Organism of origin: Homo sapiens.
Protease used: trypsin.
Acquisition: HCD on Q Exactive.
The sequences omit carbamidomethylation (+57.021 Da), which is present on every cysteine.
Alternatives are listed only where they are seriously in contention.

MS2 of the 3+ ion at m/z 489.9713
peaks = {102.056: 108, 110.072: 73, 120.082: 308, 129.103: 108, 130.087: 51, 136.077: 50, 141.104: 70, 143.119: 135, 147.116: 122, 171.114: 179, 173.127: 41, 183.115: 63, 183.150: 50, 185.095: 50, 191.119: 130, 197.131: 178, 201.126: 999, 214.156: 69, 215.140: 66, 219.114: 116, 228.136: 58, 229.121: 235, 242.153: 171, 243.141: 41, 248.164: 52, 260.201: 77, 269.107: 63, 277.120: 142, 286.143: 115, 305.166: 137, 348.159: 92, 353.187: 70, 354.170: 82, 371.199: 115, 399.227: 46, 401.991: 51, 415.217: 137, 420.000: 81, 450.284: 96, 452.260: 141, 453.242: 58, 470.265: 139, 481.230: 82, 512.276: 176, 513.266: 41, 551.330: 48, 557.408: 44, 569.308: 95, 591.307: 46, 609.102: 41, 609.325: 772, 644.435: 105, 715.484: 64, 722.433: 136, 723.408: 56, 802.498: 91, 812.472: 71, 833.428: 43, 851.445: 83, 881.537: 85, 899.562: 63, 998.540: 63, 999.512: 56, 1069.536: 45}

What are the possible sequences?
QIEVVPSASALIIK
Conf.: 99%

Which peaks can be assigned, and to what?
imm E (102.056) | y1-H2O (129.103) | y1-NH3 (130.087) | y1 (147.116) | a2 (214.156) | b2 (242.153) | y2 (260.201) | b3-H2O (353.187) | b3-NH3 (354.170) | b3 (371.199) | y9^2+ (450.284) | b4-H2O (452.260) | b4-NH3 (453.242) | b4 (470.265) | b5-H2O (551.330) | y5 (557.408) | y6 (644.435) | y7 (715.484) | y8 (802.498) | y9-H2O (881.537) | y9 (899.562)

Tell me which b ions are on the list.
b2, b3 and b4.

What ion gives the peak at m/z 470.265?
m/z 470.265 is assigned as b4, that is, the first 4 residues (QIEV), charge 1+.